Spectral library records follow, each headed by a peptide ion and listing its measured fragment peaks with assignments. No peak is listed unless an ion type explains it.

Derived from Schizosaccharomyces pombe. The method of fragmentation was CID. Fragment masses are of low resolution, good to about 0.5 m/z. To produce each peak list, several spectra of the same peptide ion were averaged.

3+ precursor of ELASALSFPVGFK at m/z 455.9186
274.2 61 y5(2+)
327.9 6 b7-H2O(2+)
347.8 24 y6(2+)
351.2 14 y3
383.2 24 b4-H2O
391.2 40 y7(2+)
401.1 32 b4
474.2 20 y9-H2O(2+)
483.5 28 y9(2+)
517.9 37 y10-H2O(2+)
526.7 20 y10(2+)
547.3 100 y5
548.3 15 y5 13C
553.4 33 y11-H2O(2+)
562.3 22 y11(2+)
672.3 12 b7
694.5 21 y6
781.4 21 y7
782.5 10 y7 13C
Confidence: 99%

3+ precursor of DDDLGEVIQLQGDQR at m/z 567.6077
303.2 11 y2
346.2 10 b3
358.8 10 y6(2+)
413.7 10 y7-H2O(2+)
422.8 23 y7(2+)
459.3 12 b4
475.2 60 y4
479.3 48 y8(2+)
528.9 100 y9(2+)
549.7 25 b10(2+)
603.3 29 y5
613.0 7 y11-H2O(2+)
613.9 11 b11(2+)
621.9 38 y11(2+)
627.3 9 b6-H2O
645.2 63 b6
646.3 9 b6 13C
678.5 9 y12(2+)
716.4 22 y6
736.0 13 y13(2+)
744.3 42 b7
844.5 9 y7
857.4 19 b8
985.4 19 b9
Confidence: 99%

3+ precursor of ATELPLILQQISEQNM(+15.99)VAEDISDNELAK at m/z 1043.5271
689.4 25 y6
720.5 19 b7-H2O
738.5 36 b7
776.4 69 y7
783.0 16 y14(2+) or b14(2+)
847.0 24 y15(2+)
851.5 22 b8
911.6 30 y16(2+)
913.5 20 b16(2+)
954.9 100 y17(2+)
963.1 21 b17(2+)
979.6 20 b9
998.6 21 b18(2+)
1004.5 39 y9
1011.5 26 y18(2+)
1075.7 26 y19(2+)
1120.9 16 b20(2+)
1133.5 32 y10
1139.6 43 y20(2+)
1177.2 34 b21(2+)
1187.3 20 y21-H2O(2+)
1204.5 41 y11
1220.7 84 b11 or b22(2+)
1252.7 44 y22(2+)
1307.7 17 b12
1357.8 80 y24(2+)
1399.7 26 b25(2+)
1436.8 19 b13
1456.3 25 b26(2+)
1491.7 51 b27(2+)
1564.7 19 y14
Confidence: 99%

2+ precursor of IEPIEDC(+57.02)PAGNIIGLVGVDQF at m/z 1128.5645
409.3 5 y3
547.2 2 y5-H2O
565.3 23 y5
664.3 10 y6
777.3 4 y7
834.4 25 y8
857.4 6 b7
947.5 9 y9
1025.4 6 b9
1082.4 2 b10
1196.5 3 b11
1231.6 5 y12
1309.6 12 b12
1399.9 8 y14
1404.5 3 b13-H2O
1405.6 5 b13-NH3
1422.5 49 b13
1423.5 4 b13 13C
1559.7 4 y15
1592.5 17 b15
1691.7 100 b16
1692.8 13 b16 13C
1803.6 13 y17
1847.7 35 b18
1962.9 5 b19
Confidence: 99%